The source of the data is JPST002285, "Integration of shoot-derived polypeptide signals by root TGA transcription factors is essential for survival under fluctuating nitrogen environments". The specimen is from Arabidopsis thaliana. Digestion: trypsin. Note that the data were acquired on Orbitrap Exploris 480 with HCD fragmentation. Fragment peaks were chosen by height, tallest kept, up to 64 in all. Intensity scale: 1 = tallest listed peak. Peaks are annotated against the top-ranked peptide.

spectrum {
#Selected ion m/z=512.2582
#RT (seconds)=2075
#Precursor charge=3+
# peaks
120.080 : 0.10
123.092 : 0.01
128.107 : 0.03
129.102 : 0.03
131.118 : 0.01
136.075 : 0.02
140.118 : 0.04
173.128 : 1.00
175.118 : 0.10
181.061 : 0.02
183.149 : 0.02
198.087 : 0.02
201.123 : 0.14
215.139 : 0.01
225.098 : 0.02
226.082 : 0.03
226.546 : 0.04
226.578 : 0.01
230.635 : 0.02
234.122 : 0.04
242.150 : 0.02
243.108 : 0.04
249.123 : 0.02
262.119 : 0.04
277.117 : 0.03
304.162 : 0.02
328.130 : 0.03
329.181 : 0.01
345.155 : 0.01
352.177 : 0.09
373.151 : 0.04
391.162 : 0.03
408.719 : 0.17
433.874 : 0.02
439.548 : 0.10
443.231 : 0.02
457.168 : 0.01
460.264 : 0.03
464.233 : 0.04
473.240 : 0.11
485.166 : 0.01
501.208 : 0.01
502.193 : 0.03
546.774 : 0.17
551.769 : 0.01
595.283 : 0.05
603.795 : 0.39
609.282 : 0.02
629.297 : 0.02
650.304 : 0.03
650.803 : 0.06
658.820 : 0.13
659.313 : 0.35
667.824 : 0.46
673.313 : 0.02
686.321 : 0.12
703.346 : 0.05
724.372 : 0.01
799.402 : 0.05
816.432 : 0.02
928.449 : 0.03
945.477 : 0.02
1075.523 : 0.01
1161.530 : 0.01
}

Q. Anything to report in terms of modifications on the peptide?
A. No, there is none to report.

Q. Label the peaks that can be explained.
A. 120.080 [F immonium], 173.128 [a2+], 175.118 [y1+], 201.123 [b2+], 230.635 [y3++], 234.122 [int(NF-CO)], 242.150 [int(LQ)], 243.108 [int(QN)], 249.123 [int(FE-CO)], 262.119 [int(NF)], 277.117 [int(FE)], 304.162 [y2+], 329.181 [b3+], 352.177 [y6++], 373.151 [int(NFE-H2O)], 391.162 [int(NFE)], 408.719 [y7++], 460.264 [y3+], 464.233 [y8-H2O++], 473.240 [y8++], 546.774 [y9++], 595.283 [y10-NH3++], 603.795 [y10++], 629.297 [y5-NH3+], 658.820 [y11-H2O++], 659.313 [y11-NH3++], 667.824 [y11++], 686.321 [y6-NH3+], 703.346 [y6+], 724.372 [y12++], 799.402 [y7-NH3+], 816.432 [y7+], 928.449 [b9-H2O+], 945.477 [y8+]

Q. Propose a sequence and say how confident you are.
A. SLQNFEIGGERER, 0.99